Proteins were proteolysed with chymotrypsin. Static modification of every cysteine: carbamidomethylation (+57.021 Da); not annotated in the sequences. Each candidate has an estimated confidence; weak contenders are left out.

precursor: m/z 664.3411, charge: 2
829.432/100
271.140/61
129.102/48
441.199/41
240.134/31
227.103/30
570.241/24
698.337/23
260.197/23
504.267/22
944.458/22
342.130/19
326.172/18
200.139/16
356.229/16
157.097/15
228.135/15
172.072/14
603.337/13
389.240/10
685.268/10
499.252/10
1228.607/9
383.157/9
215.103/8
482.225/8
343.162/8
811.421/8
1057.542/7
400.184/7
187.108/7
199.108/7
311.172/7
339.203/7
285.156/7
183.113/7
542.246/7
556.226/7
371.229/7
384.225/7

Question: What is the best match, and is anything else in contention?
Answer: VGNLDPEVDEKL
Est. probability: 99%

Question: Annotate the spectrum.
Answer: a2 (129.102), b2 (157.097), int(GN) (172.072), int(VD-28) (187.108), int(PE-28) (199.108), int(NL-28) (200.139), int(VD) (215.103), int(PE) (227.103), int(NL) (228.135), y2 (260.197), b3 (271.140), int(GNL) (285.156), int(LDP) (326.172), int(DPE) (342.130), int(NLD) (343.162), a4 (356.229), y3-18 (371.229), b4 (384.225), y3 (389.240), int(GNLD) (400.184), int(DPEV) (441.199), b5-17 (482.225), b5 (499.252), y4 (504.267), int(PEVDE) (570.241), y5 (603.337), int(PEVDEK) (698.337), y7-18 (811.421), y7 (829.432), y8 (944.458), y9 (1057.542), y11 (1228.607)

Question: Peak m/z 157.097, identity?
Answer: m/z 157.097 corresponds to b2, i.e. the first 2 residues (VG), charge 1+.

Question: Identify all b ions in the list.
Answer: b2, b3, b4 and b5.

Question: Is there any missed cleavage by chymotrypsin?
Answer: After L4; 1 in total.